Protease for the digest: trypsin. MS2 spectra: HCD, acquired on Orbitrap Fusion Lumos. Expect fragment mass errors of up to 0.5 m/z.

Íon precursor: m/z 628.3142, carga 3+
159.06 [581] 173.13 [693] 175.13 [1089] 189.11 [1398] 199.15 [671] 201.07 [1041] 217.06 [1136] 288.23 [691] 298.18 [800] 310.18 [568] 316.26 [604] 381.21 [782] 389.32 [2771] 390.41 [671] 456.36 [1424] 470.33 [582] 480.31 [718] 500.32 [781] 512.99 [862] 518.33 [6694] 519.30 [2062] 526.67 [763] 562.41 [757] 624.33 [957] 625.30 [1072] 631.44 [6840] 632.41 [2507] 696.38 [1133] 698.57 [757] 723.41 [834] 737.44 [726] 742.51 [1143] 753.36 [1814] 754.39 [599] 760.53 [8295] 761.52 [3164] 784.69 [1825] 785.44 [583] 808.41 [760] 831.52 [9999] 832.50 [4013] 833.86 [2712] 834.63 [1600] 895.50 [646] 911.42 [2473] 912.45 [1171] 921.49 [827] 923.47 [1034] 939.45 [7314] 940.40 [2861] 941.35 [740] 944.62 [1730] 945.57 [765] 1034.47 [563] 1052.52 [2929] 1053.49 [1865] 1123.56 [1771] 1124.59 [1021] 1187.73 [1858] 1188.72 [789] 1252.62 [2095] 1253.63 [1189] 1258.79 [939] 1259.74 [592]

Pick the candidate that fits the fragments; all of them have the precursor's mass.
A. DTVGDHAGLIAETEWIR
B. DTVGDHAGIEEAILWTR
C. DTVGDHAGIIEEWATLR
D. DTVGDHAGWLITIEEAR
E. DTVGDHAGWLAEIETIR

DTVGDHAGWLAEIETIR, candidate E. b and y ions matched: 12 for A, 14 for B, 13 for C, 18 for D and 26 for E.

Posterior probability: 0.99
Peak labels: 159.06 -> W immonium | 175.13 -> y1 | 189.11 -> a2 | 199.15 -> b2-H2O | 217.06 -> b2 | 298.18 -> b3-H2O | 389.32 -> y3 | 390.41 -> y3 M+1 | 500.32 -> y4-H2O | 518.33 -> y4 | 519.30 -> y4 M+1 | 526.67 -> b10^2 | 562.41 -> b11^2 | 625.30 -> b6 | 631.44 -> y5 | 632.41 -> y5 M+1 | 696.38 -> b7 | 698.57 -> y12^2 | 742.51 -> y6-H2O | 753.36 -> b8 | 754.39 -> b8 M+1 | 760.53 -> y6 | 761.52 -> y6 M+1 | 784.69 -> y14^2 | 831.52 -> y7 | 832.50 -> y7 M+1 | 833.86 -> y15^2 | 939.45 -> b9 | 940.40 -> b9 M+1 | 944.62 -> y8 | 945.57 -> y8 M+1 | 1034.47 -> b10-H2O | 1052.52 -> b10 | 1053.49 -> b10 M+1 | 1123.56 -> b11 | 1124.59 -> b11 M+1 | 1187.73 -> y10 | 1188.72 -> y10 M+1 | 1252.62 -> b12 | 1253.63 -> b12 M+1 | 1258.79 -> y11 | 1259.74 -> y11 M+1